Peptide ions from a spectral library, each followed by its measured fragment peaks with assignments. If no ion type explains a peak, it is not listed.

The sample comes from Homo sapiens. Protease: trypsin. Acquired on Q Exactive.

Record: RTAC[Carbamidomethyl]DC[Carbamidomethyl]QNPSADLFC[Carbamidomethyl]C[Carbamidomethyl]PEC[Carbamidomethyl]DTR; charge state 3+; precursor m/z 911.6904
(175.118 759) (y1); (185.092 190) (int PS); (276.065 580) (int C[Carbamidomethyl]D); (276.166 3267) (y2); (371.156 2922) (int PSAD)
(503.692 406) (b8++); (604.246 1516) (b5); (622.743 352) (b11-NH3++); (680.260 693) (y5); (688.766 1158) (b12++)
(777.315 6924) (y6); (892.337 1709) (b7); (937.355 3752) (y7); (1006.383 10000) (b8); (1097.375 7627) (y8)
(1244.444 6235) (y9); (1357.542 693) (y10); (1376.525 1216) (b12); (1472.563 1212) (y11); (1489.617 1129) (b13)
Conf.: almost certain